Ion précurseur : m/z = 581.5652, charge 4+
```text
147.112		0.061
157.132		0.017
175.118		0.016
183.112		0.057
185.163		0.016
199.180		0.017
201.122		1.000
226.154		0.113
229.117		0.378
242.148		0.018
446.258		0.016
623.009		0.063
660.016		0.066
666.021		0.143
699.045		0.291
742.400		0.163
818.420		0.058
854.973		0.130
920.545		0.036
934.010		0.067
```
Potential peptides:
1. DLVESAPKPVLEQVEKDVAEK | 90%
Precursor mass error: -0.1 ppm
Intensity explained: 91%
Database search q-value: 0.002
Residues whose order the peaks leave open: D1-L2, S5-A6, P7-K8, P9-V14, E15-D17, V18-E20
Explained peaks: {"147.112": "y1", "201.122": "a2", "226.154": "int. PK", "229.117": "b2", "446.258": "y4", "623.009": "y17^3", "666.021": "y18^3", "699.045": "y19^3", "742.400": "y13^2", "818.420": "y7", "854.973": "y15^2", "934.010": "y17^2"}

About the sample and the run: Sample details: organism: Homo sapiens; material: dental calculus (ancient). The enzyme used for digestion was trypsin. Data were collected on Q Exactive HF.